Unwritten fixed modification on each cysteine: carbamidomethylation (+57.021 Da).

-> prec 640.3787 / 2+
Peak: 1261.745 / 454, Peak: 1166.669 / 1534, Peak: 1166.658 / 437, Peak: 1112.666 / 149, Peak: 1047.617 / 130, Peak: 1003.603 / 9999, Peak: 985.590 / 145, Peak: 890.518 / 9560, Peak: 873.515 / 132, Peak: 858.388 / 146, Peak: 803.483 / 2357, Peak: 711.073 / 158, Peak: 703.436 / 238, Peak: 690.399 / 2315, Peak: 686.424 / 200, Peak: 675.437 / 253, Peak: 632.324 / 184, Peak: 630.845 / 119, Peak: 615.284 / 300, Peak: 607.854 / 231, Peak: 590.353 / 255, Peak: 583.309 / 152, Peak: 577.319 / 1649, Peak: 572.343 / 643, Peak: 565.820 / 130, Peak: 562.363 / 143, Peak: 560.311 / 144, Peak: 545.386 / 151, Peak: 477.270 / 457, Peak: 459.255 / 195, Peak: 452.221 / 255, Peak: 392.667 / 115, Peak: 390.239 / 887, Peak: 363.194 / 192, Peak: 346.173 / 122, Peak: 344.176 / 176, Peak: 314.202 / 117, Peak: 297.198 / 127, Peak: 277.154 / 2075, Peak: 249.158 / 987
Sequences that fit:
#1 IYISLLK(+86.04)ESK (0.90)
Mods: hydroxyisobutyrylation on K7 | Calculated monoisotopic mass: 1278.7435 Da | Error: -0.5 ppm | Neutral mass: 1278.743 Da | Order not shown by the fragments: K7-K10
Marked peaks: 249.158 is a2, 277.154 is b2, 390.239 is b3, 459.255 is b4-H2O, 477.270 is b4, 562.363 is a5, 572.343 is b5-H2O, 577.319 is y4, 590.353 is b5, 690.399 is y5, 703.436 is b6, 803.483 is y6, 890.518 is y7, 985.590 is y8-H2O, 1003.603 is y8, 1166.669 is y9

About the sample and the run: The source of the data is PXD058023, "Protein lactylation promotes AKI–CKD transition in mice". In terms of species, the sample is from Mus musculus. Sample conditions: material: kidney. The protease used was trypsin. Instrument | timsTOF Pro. Multiply charged fragments may be listed at their singly charged m/z, since the data were charge-deconvoluted.